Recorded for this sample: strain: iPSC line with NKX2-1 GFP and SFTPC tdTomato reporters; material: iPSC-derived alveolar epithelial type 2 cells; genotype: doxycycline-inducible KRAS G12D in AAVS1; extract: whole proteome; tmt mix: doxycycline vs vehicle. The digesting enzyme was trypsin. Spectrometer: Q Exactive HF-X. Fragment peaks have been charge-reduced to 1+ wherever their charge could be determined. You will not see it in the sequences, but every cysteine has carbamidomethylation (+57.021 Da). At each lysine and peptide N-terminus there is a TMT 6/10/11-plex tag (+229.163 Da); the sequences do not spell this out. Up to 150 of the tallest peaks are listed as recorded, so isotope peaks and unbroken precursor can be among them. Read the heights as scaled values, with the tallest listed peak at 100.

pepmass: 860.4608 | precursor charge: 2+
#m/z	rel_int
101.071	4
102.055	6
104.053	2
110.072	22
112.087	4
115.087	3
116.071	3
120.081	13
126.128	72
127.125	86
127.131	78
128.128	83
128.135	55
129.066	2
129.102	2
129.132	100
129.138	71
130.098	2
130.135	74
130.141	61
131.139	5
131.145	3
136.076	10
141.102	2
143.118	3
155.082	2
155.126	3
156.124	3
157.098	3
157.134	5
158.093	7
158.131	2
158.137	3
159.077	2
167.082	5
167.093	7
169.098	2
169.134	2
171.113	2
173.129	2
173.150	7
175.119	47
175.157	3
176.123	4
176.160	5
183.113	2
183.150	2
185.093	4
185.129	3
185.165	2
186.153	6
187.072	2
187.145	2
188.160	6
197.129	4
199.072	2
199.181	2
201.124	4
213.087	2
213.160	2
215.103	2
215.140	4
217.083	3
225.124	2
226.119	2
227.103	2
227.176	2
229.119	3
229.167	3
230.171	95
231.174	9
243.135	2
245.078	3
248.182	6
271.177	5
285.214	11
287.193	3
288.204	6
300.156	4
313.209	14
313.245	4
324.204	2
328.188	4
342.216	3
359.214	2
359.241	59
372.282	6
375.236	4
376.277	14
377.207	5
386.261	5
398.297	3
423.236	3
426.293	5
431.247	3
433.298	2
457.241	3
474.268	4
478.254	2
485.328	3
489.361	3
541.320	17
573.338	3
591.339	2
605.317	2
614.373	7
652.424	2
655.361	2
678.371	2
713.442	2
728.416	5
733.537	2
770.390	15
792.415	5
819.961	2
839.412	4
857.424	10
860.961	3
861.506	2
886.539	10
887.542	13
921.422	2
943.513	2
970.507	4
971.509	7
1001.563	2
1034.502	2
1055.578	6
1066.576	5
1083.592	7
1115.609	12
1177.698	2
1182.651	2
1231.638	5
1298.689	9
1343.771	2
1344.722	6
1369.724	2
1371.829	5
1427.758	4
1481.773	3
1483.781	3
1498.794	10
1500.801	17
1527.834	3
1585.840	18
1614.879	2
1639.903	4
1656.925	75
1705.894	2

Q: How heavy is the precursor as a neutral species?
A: The m/z less the proton mass (1.00728), all multiplied by 2, is 1718.907 Da.

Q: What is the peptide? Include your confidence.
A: M(ox)LDNDSILVDAIR [almost certain]

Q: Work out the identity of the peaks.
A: tag reporter at 129.13; whole tag at 230.17; tag reporter at 127.13; tag reporter at 128.13; tag reporter at 127.13; tag reporter at 130.14; tag reporter at 126.13; tag reporter at 129.14; tag reporter at 130.14; y3 at 359.24; tag reporter at 128.14; y1 at 175.12; b3-CH4SO at 541.32; b5-CH4SO at 770.39; y10 at 1115.61; y8 at 886.54; b6-CH4SO at 857.42; whole tag isotope at 231.17; b8-CH4SO at 1083.59; y1-NH3 at 158.09; y2 at 288.20; y2-NH3 at 271.18; b1 at 377.21; b2-CH4SO at 426.29; tag reporter at 131.14; y1 isotope at 176.12; b7-CH4SO at 970.51; internal DAI at 300.16; imm. R-NH3 at 112.09; internal LVD at 328.19; y4 at 474.27; y4-NH3 at 457.24; y3-NH3 at 342.22; y5 at 573.34; tag reporter at 131.15; b7 at 1034.50; y9 at 1001.56; b6 at 921.42; b4-CH4SO at 655.36; imm. M at 104.05; b3 at 605.32

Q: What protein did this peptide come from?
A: CCR4-NOT transcription complex subunit 3 (CNOT3, O75175), residues 189 to 201.

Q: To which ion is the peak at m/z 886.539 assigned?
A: That's y8 at m/z 886.539, in other words the last 8 residues (SILVDAIR), charge 1+.

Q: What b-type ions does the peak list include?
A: b1, b3, b6 and b7.